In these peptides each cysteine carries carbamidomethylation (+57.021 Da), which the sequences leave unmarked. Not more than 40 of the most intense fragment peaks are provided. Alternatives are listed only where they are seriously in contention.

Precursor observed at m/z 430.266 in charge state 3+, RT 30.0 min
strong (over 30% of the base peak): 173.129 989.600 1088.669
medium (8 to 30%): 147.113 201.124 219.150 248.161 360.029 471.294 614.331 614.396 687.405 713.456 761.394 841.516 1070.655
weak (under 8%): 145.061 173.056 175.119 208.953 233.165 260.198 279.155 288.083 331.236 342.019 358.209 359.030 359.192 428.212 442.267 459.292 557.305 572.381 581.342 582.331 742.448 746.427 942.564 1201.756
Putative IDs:
1. SLVSK[Dimethyl]GTLVQTK [0.80]
Neutral mass: 1287.776 Da
Peak annotations:
147.113,y1
173.129,a2
201.124,b2
248.161,y2
358.209,y3-H2O
359.192,y3-NH3
442.267,internal TLVQ
989.600,y9
1070.655,y10-H2O
1088.669,y10
1201.756,y11

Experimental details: The sample material stems from Homo sapiens. Conditions of this sample: material: kidney allograft glomeruli (laser-microdissected, FFPE). Proteolysis was carried out with trypsin. Measured on Q Exactive.